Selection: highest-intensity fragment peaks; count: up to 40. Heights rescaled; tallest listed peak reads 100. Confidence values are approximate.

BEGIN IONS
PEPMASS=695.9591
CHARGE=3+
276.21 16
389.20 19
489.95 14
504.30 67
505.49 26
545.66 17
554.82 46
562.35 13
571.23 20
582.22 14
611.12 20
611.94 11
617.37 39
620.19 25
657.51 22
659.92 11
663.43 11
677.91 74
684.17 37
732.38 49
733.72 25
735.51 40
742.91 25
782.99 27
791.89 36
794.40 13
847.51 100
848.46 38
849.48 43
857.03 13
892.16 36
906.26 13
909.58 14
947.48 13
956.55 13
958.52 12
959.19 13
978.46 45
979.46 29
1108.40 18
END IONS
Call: AVGSHC(cam)S(ph)LSEMDDLDLTR
P(correct): 0.55
Next best: AVGS(ph)HC(cam)SLSEMDDLDLTR, probability 0.40; AVGSHC(cam)SLS(ph)EMDDLDLTR, probability 0.05
The site of the modification is ambiguous.
Protein match: Alkaline/neutral invertase CINV1 (CINV1, Q9LQF2); Residues: 8-25; Measured neutral mass: 2084.855 Da
Annotated peaks (best match):
- y2, 276.21
- y3, 389.20
- y4, 504.30
- y5, 617.37
- y6, 732.38
- y7, 847.51
- y8, 978.46
- y16²⁺, 958.52
- b10, 1108.40
- b11²⁺, 620.19
- b12²⁺, 677.91
- b13²⁺, 735.51
- b14²⁺, 791.89
- b15²⁺, 849.48
- b16²⁺, 906.26
- b17²⁺, 956.55
- y16-H3PO4²⁺, 909.58
- y17-H3PO4²⁺, 959.19
- b8-H3PO4, 794.40
- b11-H3PO4²⁺, 571.23
- b14-H3PO4²⁺, 742.91
- b14-H2O²⁺, 782.99
- b16-H3PO4²⁺, 857.03
- b17-H2O²⁺, 947.48
- y8²⁺ or b9²⁺, 489.95
- precursor-H3PO4³⁺, 663.43
- y4 13C, 505.49
- y7 13C, 848.46

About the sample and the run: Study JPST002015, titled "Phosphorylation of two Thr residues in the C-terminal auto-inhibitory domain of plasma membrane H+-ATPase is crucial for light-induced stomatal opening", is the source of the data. Derived from Arabidopsis thaliana. Sample details: material: guard cell protoplasts; extract: phosphopeptides (HAMMOC enrichment). For digestion, trypsin was used. Source instrument: LTQ Orbitrap. Fragments were measured at unit resolution, so match them within 0.5 m/z.